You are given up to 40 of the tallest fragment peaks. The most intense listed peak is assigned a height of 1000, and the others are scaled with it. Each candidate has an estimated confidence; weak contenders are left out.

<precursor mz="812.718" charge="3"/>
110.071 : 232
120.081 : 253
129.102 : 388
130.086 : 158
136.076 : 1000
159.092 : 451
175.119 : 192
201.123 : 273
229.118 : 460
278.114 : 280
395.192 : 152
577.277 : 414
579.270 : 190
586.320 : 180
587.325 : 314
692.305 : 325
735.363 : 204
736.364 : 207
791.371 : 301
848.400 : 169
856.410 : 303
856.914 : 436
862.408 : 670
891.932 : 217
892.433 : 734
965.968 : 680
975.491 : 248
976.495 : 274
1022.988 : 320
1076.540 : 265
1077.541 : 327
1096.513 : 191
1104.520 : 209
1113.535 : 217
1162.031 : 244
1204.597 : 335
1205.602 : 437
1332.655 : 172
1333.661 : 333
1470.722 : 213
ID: IDYNFAGDAHQQTIAVDELC(cam)R, probability 0.90
Theoretical neutral mass: 2435.1176 Da
Observed mass: 2435.132 Da
Ion assignments: {"imm Y": 136.076, "y16^2": 892.433, "y17^2": 965.968, "y7": 862.408, "b2": 229.118, "y10 isotope": 1205.602, "y15^2": 856.914, "y4": 577.277, "y10": 1204.597, "y9 isotope": 1077.541, "y5": 692.305, "y18^2": 1022.988, "y6": 791.371, "internal-YN": 278.114, "y8 isotope": 976.495, "a2": 201.123, "y9": 1076.540, "imm F": 120.081, "y8": 975.491, "y20^2": 1162.031, "imm H": 110.071, "y19^2": 1104.520, "y12^2": 735.363, "y1": 175.119, "y11": 1332.655, "y15-NH3^2": 848.400}

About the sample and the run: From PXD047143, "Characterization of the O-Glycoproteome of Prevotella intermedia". Sample: Prevotella intermedia ATCC 25611 = DSM 20706. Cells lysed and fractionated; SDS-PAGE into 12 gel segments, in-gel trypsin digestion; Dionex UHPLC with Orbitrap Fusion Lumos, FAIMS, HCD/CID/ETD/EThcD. Conditions of this sample: strain: ATCC 25611. Digest: trypsin. The instrument used was Orbitrap Fusion Lumos.